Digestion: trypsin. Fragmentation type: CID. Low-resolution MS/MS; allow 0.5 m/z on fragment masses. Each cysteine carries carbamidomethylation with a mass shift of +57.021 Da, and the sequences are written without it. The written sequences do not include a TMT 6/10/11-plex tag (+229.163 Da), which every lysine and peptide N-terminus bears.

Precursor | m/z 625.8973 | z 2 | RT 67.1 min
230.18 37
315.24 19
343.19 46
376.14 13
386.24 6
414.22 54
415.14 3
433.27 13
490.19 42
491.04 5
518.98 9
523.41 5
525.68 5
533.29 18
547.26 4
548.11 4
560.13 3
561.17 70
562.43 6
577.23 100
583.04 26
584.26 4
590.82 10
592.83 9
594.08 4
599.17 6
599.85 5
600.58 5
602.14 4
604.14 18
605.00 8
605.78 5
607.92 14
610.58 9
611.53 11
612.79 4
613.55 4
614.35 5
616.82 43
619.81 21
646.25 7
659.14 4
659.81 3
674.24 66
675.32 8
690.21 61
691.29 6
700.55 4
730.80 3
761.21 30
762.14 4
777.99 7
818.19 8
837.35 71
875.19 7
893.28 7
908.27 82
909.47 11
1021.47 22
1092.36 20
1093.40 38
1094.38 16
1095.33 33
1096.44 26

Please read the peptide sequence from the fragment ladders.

Precursor m/z 625.8973, charge 2+, neutral mass 1249.780 Da.

y-ion series, C-terminus onward, starting at 19.018 (water plus a proton):
y1 376.14: +357.12 = K(+229.16)
y2 433.27: +57.13 = G
y3 490.19: +56.92 = G
y4 577.23: +87.04 = S
y5 690.21: +112.98 = L/I
y6 837.35: +147.14 = F
y7 908.27: +70.92 = A
From the final y ion to the full peptide (MH+): 342.52 = L/I with the terminal +229.16

From the N-terminus, the b series, with one proton (1.007) as its origin:
b1 343.19: +342.18 = L/I with the terminal +229.16
b2 414.22: +71.03 = A
b3 561.17: +146.95 = F
b4 674.24: +113.07 = L/I
b5 761.21: +86.97 = S
b6 818.19: +56.98 = G
b7 875.19: +57.00 = G
Delta (MH+ - H2O - last b): 357.59 = K(+229.16)

Matched to LAFLSGGK, 1249.780 Da calc. These steps cannot tell L from I.

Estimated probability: 99%
Peaks accounted for:
376.14: y1
433.27: y2
490.19: y3
577.23: y4
690.21: y5
837.35: y6
908.27: y7
343.19: b1
414.22: b2
561.17: b3
674.24: b4
761.21: b5
818.19: b6
875.19: b7
560.13: y4-NH3
315.24: a1
386.24: a2
533.29: a3
646.25: a4
616.82: precursor-H2O^2
491.04: y3 13C
675.32: b4 13C
691.29: y5 13C
762.14: b5 13C
909.47: y7 13C